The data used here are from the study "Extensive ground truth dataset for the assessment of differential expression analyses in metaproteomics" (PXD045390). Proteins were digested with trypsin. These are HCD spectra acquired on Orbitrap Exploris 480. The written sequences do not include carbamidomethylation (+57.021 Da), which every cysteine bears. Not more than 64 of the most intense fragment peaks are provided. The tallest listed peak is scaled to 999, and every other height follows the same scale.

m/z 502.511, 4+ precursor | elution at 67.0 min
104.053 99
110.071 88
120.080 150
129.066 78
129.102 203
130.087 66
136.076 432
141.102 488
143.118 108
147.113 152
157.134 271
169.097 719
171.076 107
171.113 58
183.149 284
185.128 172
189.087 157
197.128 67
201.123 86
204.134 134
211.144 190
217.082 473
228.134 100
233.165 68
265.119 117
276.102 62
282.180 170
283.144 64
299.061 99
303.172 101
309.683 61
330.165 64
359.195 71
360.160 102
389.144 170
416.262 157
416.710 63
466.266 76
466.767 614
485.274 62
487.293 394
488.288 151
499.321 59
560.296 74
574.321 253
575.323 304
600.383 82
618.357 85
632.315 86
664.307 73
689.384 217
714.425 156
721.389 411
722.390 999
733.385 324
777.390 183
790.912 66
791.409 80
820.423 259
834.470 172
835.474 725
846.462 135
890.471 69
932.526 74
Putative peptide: TDLPGGNHQQLLDSIRDK
Certainty: very likely
Modified residues: none | Elemental formula: C84H139N27O30 | Cleavages seen: 7 of 17 | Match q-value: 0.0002 | Neutral mass: 2006.015 Da | Order not shown by the fragments: T1-D2, G5-L11, S14-D17
Explained peaks:
217.08,b2
733.39,y6
129.10,y1-H2O
189.09,a2
147.11,y1
846.46,y7
110.07,H immonium
618.36,y5
791.41,y14++ 13C
790.91,y14++
130.09,y1-NH3
330.17,b3
309.68,y5++
Another precursor seems to contribute: APIFSPSVGK, charge 2, m/z 501.78; its peaks: b2 169.10, y2 204.13, b3 282.18, y6 574.32, y7 721.39, y8 834.47